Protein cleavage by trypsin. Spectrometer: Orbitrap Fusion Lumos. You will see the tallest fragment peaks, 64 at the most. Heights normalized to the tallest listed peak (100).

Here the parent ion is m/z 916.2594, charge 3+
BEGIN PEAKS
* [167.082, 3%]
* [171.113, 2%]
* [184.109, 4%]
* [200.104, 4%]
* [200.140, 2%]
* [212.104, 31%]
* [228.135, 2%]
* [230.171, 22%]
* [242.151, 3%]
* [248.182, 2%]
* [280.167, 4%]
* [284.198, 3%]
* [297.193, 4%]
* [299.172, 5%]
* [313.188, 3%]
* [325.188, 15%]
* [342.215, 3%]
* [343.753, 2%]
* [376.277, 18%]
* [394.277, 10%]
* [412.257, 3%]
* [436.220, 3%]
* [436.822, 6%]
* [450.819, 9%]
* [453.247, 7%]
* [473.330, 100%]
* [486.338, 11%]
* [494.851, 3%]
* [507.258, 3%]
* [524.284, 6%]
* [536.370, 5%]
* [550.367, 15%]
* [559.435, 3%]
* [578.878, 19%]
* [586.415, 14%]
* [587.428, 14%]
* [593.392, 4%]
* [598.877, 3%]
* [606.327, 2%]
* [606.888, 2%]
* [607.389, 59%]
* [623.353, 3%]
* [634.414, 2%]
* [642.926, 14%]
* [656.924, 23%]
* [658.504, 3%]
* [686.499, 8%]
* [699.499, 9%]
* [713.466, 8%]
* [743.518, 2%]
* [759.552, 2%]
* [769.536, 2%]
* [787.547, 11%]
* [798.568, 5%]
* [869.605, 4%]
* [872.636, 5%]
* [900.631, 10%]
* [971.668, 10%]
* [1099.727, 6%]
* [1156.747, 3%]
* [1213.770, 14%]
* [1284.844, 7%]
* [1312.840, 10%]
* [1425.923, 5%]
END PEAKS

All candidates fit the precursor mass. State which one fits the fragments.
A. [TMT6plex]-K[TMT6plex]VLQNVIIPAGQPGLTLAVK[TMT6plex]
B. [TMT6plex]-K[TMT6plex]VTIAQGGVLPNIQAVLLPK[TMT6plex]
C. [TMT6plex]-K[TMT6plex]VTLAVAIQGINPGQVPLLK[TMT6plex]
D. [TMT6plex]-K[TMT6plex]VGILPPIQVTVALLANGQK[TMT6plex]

Answer: B

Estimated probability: 99%
Annotation:
y1	376.277
y2	473.330
y3	586.415
y4	699.499
y5	798.568
y6	869.605
b1	587.428
b2	686.499
b2^2	343.753
b3	787.547
b3^2	394.277
b4	900.631
b4^2	450.819
b5	971.668
b5^2	486.338
b6	1099.727
b6^2	550.367
b7	1156.747
b7^2	578.878
b8	1213.770
b8^2	607.389
b9	1312.840
b9^2	656.924
b10	1425.923
b10^2	713.466
b3-H2O	769.536
b8-NH3^2	598.877
a1	559.435
a2	658.504
a3	759.552
a4	872.636
a9	1284.844
internal AV	171.113
internal PN-CO	184.109
internal AQ	200.104
internal NI-CO	200.140
internal PN	212.104
internal NI	228.135
internal IQ	242.151
internal AVL	284.198
internal QAV	299.172
internal IAQ	313.188
internal LPN	325.188
internal IQAV	412.257
internal PNIQ	453.247
internal PNIQA	524.284
internal PNIQAV	623.353
cleaved tag	230.171